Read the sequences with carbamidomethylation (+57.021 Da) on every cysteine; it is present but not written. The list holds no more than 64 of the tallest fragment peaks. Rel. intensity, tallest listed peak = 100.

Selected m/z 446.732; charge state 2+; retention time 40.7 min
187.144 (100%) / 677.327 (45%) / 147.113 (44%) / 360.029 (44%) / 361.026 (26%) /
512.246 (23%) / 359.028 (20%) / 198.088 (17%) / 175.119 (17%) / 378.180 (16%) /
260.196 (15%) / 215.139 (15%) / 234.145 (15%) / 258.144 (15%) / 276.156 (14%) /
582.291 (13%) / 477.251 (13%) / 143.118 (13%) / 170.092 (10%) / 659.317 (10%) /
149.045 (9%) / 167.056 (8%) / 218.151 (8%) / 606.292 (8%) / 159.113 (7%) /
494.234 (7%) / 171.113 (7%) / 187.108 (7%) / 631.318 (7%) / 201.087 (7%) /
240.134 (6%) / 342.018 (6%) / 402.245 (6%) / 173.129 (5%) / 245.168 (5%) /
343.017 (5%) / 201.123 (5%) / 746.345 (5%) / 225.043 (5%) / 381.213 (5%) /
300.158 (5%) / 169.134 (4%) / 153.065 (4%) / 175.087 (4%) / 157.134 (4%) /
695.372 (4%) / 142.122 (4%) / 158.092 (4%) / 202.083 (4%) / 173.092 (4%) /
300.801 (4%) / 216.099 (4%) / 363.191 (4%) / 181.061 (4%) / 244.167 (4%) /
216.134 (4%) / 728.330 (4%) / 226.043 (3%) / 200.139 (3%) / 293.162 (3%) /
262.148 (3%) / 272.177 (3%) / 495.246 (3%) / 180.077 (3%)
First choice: QS[Dehydrated]ISNFSK - 85%
Molecular formula: C39H61N11O13
Theoretical neutral mass: 891.4450 Da
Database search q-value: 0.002
Precursor neutral mass: 891.449 Da
Ions assigned: 147.113 = y1 | 170.092 = a2 | 180.077 = b2-H2O | 181.061 = b2-NH3 | 198.088 = b2 | 216.134 = y2-H2O | 234.145 = y2 | 293.162 = b3-H2O | 381.213 = y3 | 477.251 = y4-H2O | 494.234 = b5-H2O | 512.246 = b5 | 582.291 = y5 | 631.318 = a6 | 659.317 = b6 | 695.372 = y6 | 728.330 = b7-H2O | 746.345 = b7

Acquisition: The origin of the sample is Rattus norvegicus. Sample conditions: strain: Sprague-Dawley; material: liver; treatment: disulfiram; dose: 100 mg/kg body weight; medium: standard diet; time: 12 weeks. The peptides result from digestion with trypsin. Instrument used: Q Exactive. Fragmentation used: HCD.